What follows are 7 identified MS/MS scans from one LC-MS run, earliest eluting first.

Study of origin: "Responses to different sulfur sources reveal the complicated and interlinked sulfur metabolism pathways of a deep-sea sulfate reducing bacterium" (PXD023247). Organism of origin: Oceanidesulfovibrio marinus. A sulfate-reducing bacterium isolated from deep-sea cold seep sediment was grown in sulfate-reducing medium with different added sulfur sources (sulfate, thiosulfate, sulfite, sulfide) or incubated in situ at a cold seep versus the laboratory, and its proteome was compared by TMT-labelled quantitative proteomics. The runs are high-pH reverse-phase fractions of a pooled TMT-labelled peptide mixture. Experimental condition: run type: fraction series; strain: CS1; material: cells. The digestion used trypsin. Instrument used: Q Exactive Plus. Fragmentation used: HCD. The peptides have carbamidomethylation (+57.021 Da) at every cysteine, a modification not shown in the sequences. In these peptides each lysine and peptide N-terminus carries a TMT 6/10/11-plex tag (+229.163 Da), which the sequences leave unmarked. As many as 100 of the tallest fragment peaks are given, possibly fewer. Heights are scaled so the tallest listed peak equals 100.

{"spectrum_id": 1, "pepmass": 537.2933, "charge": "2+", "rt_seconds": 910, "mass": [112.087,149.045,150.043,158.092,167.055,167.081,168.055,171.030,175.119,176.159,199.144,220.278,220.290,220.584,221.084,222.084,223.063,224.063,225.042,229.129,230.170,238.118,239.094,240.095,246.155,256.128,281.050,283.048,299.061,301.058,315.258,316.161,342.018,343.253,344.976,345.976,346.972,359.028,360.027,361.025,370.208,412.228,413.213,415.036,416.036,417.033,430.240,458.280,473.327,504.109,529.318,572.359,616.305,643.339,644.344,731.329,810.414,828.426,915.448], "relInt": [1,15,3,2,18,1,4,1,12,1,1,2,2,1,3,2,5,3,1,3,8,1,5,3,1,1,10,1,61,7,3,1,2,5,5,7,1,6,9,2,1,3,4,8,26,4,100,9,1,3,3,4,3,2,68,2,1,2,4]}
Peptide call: IDADPSAR
Match probability: 99%
Annotated peaks: imm R-NH3 = 112.087, y1-NH3 = 158.092, y1 = 175.119, y2-NH3 = 229.129, intact tag = 230.170, int(PSA-H2O) = 238.118, y2 = 246.155, int(PSA) = 256.128, a1 = 315.258, y3-NH3 = 316.161, b1 = 343.253, y4-H2O = 412.228, y4-NH3 = 413.213, y4 = 430.240, b2 = 458.280, b3 = 529.318, y6 = 616.305, b4 = 644.344, y7 = 731.329, b6-H2O = 810.414, b6 = 828.426

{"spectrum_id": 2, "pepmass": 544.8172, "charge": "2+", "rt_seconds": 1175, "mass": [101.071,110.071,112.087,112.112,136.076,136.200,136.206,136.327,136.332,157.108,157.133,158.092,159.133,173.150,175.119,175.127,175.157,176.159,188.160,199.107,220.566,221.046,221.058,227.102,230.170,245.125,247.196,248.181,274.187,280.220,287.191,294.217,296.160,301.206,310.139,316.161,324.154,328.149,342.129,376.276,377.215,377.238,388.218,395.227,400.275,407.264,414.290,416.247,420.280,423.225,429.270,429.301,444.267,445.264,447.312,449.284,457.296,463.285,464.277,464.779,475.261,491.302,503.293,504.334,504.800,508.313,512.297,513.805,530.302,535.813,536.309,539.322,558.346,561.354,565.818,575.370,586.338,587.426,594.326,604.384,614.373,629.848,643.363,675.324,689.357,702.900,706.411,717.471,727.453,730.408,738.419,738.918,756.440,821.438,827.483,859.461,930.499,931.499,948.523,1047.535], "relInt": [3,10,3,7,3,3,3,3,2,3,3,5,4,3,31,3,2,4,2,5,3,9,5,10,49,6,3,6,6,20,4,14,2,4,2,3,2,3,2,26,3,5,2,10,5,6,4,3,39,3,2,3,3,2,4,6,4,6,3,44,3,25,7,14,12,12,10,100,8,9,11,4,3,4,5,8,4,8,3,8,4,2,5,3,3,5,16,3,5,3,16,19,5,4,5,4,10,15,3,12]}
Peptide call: GIGEGIASR
Match probability: 90%
Annotated peaks: imm R-NH3 = 112.087, y1-H2O = 157.108, y1-NH3 = 158.092, y1 = 175.119, intact tag = 230.170, y2-NH3 = 245.125, b1 = 287.191, y3-NH3 = 316.161, b2 = 400.275, a3 = 429.301, b3 = 457.296, y5 = 503.293, parent-H2O(2+) = 535.813, a4 = 558.346, b4 = 586.338, b5 = 643.363, y7 = 689.357, b6 = 756.440, b7 = 827.483
Likely interfering peptide: KPEDMAGAK, charge 3, m/z 545.32; its peaks: y1 = 376.276, y2 = 447.312, y3 = 504.334, y4 = 575.370, y5 = 706.411, y6 = 821.438, y8 = 1047.535

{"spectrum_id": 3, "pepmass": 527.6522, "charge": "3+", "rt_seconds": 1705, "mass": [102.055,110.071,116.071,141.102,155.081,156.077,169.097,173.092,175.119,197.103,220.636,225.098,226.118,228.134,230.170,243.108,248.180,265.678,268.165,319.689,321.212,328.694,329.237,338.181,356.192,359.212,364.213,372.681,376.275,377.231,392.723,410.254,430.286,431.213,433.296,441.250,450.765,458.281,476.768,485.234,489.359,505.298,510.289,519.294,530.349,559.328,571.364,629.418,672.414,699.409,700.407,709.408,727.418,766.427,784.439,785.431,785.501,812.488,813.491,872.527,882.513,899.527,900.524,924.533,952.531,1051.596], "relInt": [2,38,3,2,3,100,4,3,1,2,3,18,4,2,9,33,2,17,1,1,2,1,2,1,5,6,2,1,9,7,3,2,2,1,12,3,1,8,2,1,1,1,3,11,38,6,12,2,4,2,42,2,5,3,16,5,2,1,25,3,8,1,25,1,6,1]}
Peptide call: VTEPAGPAVPGK
Match probability: 99%
Annotated peaks: imm E = 102.055, int(PAG) = 226.118, intact tag = 230.170, y3(2+) = 265.678, int(PAV) = 268.165, b1 = 329.237, y1 = 376.275, b2 = 430.286, y2 = 433.296, y3 = 530.349, b3 = 559.328, y4 = 629.418, b5-H2O = 709.408, b5 = 727.418, b6-H2O = 766.427, b6 = 784.439, a8 = 924.533, b8 = 952.531, b9 = 1051.596

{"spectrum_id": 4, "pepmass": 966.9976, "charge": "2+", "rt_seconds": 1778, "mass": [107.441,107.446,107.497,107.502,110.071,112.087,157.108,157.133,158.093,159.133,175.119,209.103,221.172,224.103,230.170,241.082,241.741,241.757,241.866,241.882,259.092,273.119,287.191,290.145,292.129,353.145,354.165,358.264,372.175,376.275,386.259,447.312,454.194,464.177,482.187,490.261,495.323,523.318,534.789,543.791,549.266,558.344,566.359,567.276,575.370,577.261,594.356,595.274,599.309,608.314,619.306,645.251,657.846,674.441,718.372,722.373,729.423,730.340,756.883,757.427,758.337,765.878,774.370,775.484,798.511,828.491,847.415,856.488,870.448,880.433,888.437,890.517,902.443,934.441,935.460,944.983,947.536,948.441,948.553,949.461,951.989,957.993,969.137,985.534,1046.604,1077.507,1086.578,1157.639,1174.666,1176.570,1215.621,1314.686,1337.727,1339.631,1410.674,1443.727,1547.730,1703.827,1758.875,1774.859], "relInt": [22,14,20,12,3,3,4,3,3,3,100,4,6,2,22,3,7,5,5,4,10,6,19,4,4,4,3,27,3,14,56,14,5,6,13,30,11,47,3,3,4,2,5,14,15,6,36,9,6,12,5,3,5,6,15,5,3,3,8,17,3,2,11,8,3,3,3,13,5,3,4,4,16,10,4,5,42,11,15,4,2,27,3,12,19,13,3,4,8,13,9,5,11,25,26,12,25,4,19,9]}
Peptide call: GVHAYVETEVESIDR
Match probability: 99%
Annotated peaks: imm H = 110.071, imm R-NH3 = 112.087, y1-H2O = 157.108, y1-NH3 = 158.093, y1 = 175.119, int(HA) = 209.103, intact tag = 230.170, y2-NH3 = 273.119, b1 = 287.191, y2 = 290.145, a2 = 358.264, b2 = 386.259, y4 = 490.261, a3 = 495.323, b3 = 523.318, b8-H2O(2+) = 534.789, b8(2+) = 543.791, a4 = 566.359, b4 = 594.356, b9-H2O(2+) = 599.309, b9(2+) = 608.314, y5 = 619.306, b10(2+) = 657.846, y6 = 718.372, b11(2+) = 722.373, b12-H2O(2+) = 756.883, b12(2+) = 765.878, y13(2+) = 774.370, a6 = 828.491, y7 = 847.415, b6 = 856.488, parent-H2O(2+) = 957.993, b7 = 985.534, y9 = 1077.507, b8 = 1086.578, y10 = 1176.570, b9 = 1215.621, b10 = 1314.686, y11 = 1339.631, y12 = 1410.674, b11 = 1443.727, y13 = 1547.730, b14 = 1758.875

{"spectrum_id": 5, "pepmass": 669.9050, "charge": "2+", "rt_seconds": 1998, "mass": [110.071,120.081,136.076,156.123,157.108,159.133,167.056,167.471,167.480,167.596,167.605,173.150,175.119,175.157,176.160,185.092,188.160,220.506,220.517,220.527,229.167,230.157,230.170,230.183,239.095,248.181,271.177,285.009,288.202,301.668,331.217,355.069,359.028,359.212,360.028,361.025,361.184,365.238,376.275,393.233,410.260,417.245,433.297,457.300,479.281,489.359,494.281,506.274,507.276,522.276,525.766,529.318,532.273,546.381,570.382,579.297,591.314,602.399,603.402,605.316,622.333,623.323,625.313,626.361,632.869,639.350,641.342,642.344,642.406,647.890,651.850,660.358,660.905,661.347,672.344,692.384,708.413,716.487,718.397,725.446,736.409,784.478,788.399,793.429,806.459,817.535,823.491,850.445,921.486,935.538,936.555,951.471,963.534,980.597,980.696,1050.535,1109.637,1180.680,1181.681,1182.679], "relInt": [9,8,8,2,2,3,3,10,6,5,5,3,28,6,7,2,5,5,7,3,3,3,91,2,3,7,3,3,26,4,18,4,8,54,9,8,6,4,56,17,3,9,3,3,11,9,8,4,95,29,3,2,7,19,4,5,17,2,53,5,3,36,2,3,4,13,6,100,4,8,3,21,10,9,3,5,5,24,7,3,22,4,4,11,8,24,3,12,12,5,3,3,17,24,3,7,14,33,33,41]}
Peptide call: EYTIGGIK
Match probability: 99%
Annotated peaks: imm Y = 136.076, intact tag = 230.170, a1 = 331.217, b1 = 359.212, y1 = 376.275, y2 = 489.359, a2 = 494.281, b2 = 522.276, y3 = 546.381, y4 = 603.402, b3-H2O = 605.316, b3 = 623.323, parent-H2O(2+) = 660.905, a4 = 708.413, y5 = 716.487, b4-H2O = 718.397, b4 = 736.409, b5 = 793.429, y6 = 817.535, b6 = 850.445, a7 = 935.538, b7 = 963.534, y7 = 980.597

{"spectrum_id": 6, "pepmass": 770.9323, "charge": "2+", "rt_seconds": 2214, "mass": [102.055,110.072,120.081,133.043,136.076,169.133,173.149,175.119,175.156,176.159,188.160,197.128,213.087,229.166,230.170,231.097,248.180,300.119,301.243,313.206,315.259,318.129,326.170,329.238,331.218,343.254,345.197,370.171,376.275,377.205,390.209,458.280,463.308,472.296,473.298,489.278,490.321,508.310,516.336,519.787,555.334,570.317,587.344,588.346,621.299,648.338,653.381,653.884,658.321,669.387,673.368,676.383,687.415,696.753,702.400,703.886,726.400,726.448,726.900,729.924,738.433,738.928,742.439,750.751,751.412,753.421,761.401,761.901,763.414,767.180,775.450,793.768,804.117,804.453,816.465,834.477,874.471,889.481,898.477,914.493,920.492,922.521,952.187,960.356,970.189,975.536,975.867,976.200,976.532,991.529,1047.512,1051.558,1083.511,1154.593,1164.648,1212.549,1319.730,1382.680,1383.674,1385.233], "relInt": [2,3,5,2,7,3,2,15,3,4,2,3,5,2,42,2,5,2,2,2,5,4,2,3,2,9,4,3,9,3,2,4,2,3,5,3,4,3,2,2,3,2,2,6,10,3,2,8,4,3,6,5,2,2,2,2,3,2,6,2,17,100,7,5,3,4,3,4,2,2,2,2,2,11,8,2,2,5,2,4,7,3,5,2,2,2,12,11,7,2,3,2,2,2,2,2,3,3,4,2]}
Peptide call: M(+15.99)LEFVGENK
Match probability: 90%
Annotated peaks: imm E = 102.055, imm F = 120.081, intact tag = 230.170, y1 = 376.275, b1 = 377.205, y2-NH3 = 473.298, y2 = 490.321, b3-CH4SO = 555.334, y4 = 676.383, b4-CH4SO = 702.400, parent-CH4SO(2+) = 738.928, y5 = 775.450, y6 = 922.521, y7 = 1051.558, y8 = 1164.648

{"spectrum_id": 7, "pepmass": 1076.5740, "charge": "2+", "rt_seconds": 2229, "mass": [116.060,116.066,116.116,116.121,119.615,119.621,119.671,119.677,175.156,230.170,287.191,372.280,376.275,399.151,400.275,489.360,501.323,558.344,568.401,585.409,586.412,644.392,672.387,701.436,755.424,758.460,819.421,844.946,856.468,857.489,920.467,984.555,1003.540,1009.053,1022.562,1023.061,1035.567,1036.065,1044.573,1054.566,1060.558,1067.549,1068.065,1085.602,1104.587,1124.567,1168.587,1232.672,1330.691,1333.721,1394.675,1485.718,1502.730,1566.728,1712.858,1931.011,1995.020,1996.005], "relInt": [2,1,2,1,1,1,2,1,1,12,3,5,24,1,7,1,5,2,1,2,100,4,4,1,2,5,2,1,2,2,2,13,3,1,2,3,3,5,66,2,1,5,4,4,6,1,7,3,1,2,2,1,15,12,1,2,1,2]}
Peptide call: GITGNM(+15.99)TFTPEGDPIK
Match probability: 99%
Annotated peaks: intact tag = 230.170, b1 = 287.191, a2 = 372.280, y1 = 376.275, int(PEGD) = 399.151, b2 = 400.275, y2 = 489.360, b3 = 501.323, b4 = 558.344, y3-H2O = 568.401, y3 = 586.412, a5 = 644.392, b5 = 672.387, y4 = 701.436, b6-CH4SO = 755.424, y5 = 758.460, b6 = 819.421, b7-CH4SO = 856.468, b7 = 920.467, y7 = 984.555, b8-CH4SO = 1003.540, parent-CH4SO(2+) = 1044.573, parent-NH3(2+) = 1068.065, y8 = 1085.602, b9-CH4SO = 1104.587, b9 = 1168.587, y9 = 1232.672, b11-CH4SO = 1330.691, y10 = 1333.721, b11 = 1394.675, b13-CH4SO = 1502.730, b13 = 1566.728, b15-CH4SO = 1712.858